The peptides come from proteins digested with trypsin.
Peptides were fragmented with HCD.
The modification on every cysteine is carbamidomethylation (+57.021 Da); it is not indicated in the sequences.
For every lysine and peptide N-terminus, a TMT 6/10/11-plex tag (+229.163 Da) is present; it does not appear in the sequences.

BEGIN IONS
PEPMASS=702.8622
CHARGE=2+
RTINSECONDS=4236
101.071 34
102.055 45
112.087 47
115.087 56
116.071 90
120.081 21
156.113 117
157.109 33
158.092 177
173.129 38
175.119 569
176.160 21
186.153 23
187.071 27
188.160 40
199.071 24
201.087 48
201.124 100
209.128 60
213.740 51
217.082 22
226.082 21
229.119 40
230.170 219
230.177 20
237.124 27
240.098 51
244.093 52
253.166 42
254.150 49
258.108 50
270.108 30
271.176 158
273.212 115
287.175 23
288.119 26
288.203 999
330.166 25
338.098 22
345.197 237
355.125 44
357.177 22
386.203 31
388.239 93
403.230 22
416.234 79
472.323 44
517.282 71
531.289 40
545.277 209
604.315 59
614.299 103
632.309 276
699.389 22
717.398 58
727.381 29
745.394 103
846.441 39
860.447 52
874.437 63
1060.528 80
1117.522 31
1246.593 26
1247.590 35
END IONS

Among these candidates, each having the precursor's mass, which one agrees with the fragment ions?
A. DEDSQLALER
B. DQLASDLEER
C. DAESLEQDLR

DAESLEQDLR (C). The b and y ions that match come to 3 for A, 3 for B and 13 for C.

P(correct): 0.99
Peak annotations:
m/z 175.119: y1
m/z 288.203: y2
m/z 403.230: y3
m/z 531.289: y4
m/z 860.447: y7
m/z 1060.528: y9
m/z 345.197: b1
m/z 416.234: b2
m/z 545.277: b3
m/z 632.309: b4
m/z 745.394: b5
m/z 874.437: b6
m/z 1117.522: b8
m/z 157.109: y1-H2O
m/z 158.092: y1-NH3
m/z 271.176: y2-NH3
m/z 386.203: y3-NH3
m/z 614.299: b4-H2O
m/z 727.381: b5-H2O
m/z 388.239: a2
m/z 517.282: a3
m/z 604.315: a4
m/z 717.398: a5
m/z 846.441: a6
m/z 173.129: SL-CO internal
m/z 199.071: ES-H2O internal
m/z 201.087: AE internal
m/z 201.124: SL internal
m/z 217.082: ES internal
m/z 229.119: DL internal
m/z 240.098: EQ-H2O internal
m/z 244.093: QD internal
m/z 258.108: EQ internal
m/z 270.108: AES-H2O internal
m/z 288.119: AES internal
m/z 330.166: ESL internal
m/z 357.177: QDL internal
m/z 101.071: imm(Q)
m/z 102.055: imm(E)
m/z 112.087: imm(R-NH3)
m/z 230.170: tag ion